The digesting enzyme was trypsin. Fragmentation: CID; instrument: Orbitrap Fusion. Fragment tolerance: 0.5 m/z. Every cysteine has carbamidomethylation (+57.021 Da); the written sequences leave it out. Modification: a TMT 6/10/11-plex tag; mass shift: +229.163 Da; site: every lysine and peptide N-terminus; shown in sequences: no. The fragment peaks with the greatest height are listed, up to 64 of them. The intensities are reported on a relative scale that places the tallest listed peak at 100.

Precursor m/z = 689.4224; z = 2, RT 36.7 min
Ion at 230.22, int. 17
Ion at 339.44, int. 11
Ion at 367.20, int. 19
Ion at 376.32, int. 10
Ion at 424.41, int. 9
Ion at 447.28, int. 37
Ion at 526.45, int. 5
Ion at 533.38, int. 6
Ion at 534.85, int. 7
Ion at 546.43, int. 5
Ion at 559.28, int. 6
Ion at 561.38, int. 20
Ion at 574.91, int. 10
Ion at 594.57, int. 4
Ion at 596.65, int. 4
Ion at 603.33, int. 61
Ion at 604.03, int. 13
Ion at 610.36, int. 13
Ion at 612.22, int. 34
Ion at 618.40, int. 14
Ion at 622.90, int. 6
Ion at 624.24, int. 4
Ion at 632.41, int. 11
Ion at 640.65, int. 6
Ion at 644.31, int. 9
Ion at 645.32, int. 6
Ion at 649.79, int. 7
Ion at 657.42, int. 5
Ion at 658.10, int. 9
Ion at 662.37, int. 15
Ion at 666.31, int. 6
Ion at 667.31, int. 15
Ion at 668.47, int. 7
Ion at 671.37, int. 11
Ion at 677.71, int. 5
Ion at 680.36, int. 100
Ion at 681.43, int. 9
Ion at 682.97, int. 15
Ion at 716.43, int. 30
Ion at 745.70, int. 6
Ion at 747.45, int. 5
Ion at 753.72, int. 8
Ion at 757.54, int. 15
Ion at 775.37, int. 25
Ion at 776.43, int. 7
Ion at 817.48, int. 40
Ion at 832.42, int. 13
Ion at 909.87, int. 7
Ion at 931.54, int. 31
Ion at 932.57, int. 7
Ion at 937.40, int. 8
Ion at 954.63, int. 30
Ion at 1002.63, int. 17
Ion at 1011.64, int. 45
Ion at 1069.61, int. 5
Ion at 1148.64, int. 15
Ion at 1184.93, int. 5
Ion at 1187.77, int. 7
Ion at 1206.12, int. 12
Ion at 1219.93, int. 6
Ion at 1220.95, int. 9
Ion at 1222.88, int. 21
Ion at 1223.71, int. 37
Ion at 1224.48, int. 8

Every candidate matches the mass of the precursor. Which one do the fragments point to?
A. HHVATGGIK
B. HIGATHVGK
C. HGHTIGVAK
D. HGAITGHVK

Option C: HGHTIGVAK. b and y ions matched to peaks: 8 for A, 4 for B, 16 for C and 7 for D.

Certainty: 99%
Fragment assignments: 367.20 [b1], 376.32 [y1], 424.41 [b2], 447.28 [y2], 533.38 [a3], 546.43 [y3], 561.38 [b3], 603.33 [y4], 644.31 [b4-H2O], 662.37 [b4], 680.36 [parent-H2O++], 716.43 [y5], 747.45 [a5], 775.37 [b5], 776.43 [b5 iso1], 817.48 [y6], 832.42 [b6], 931.54 [b7], 932.57 [b7 iso1], 954.63 [y7], 1002.63 [b8], 1011.64 [y8]